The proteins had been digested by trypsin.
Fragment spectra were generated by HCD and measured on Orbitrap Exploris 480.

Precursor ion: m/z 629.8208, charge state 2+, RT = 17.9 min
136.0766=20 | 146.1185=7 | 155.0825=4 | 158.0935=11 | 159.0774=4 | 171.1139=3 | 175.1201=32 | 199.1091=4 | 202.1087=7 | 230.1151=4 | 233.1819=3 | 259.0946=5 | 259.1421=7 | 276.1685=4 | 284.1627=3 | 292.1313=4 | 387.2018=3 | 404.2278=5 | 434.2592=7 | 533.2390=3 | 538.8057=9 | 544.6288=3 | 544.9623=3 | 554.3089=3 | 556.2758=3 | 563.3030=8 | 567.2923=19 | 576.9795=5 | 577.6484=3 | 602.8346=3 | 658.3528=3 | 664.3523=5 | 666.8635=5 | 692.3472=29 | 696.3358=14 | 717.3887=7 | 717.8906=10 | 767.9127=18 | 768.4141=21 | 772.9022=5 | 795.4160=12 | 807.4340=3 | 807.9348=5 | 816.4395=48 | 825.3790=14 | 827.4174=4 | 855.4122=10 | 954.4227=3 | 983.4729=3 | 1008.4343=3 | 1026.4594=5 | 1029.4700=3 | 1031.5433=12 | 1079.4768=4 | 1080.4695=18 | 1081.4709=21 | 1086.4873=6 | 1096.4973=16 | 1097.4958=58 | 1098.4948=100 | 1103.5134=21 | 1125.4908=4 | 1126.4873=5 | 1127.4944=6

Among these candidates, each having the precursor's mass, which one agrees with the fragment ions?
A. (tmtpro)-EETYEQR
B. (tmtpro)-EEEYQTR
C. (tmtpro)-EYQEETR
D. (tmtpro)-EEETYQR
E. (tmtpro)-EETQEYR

Answer B: (tmtpro)-EEEYQTR. Matched ions (b and y): 7 for A, 11 for B, 5 for C, 7 for D and 6 for E.

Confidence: very strong, 99%
Marked peaks:
  136.0766 imm Y
  158.0935 y1-NH3+
  175.1201 y1+
  259.1421 y2-NH3+
  276.1685 y2+
  387.2018 y3-NH3+
  404.2278 y3+
  434.2592 b1+
  563.3030 b2+
  567.2923 y4+
  664.3523 a3+
  692.3472 b3+
  696.3358 y5+
  825.3790 y6+
  827.4174 a4+
  855.4122 b4+
  983.4729 b5+